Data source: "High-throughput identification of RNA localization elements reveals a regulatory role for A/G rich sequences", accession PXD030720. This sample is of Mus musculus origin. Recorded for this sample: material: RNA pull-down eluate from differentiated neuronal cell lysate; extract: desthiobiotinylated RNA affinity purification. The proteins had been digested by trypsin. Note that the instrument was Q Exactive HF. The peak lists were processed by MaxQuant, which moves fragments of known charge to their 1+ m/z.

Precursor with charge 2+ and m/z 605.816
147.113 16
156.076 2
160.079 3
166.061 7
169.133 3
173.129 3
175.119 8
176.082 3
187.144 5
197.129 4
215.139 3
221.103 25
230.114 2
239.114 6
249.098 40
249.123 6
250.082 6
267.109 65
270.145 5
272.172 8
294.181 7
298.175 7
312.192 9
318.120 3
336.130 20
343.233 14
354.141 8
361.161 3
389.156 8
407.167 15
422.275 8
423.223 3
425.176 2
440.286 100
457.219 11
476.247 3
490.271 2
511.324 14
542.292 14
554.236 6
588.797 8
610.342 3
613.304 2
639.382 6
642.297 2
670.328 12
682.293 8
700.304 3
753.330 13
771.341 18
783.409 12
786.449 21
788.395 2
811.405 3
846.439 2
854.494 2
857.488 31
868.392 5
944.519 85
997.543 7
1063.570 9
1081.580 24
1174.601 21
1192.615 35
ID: EHSAFQAPPVK (near certain, 99%)
Theoretical neutral mass: 1209.6142 Da
Intensity explained: 68%
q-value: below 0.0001
From protein: Translocating chain-associated membrane protein 1 (Tram1, Q91V04)
Residues: 325-335
Taxon: Mus musculus
Observed mass: 1209.617 Da
Stretches of unproven order: P9-V10
Fragment ions:
147.113,y1
343.233,y3
440.286,y4
511.324,y5
639.382,y6
786.449,y7
857.488,y8
944.519,y9
1081.580,y10
267.109,b2
354.141,b3
425.176,b4
700.304,b6
771.341,b7
868.392,b8
422.275,y4-H2O
1063.570,y10-H2O
249.098,b2-H2O
336.130,b3-H2O
407.167,b4-H2O
554.236,b5-H2O
682.293,b6-H2O
753.330,b7-H2O
239.114,a2
169.133,internal PV-CO
197.129,internal PV
294.181,internal PPV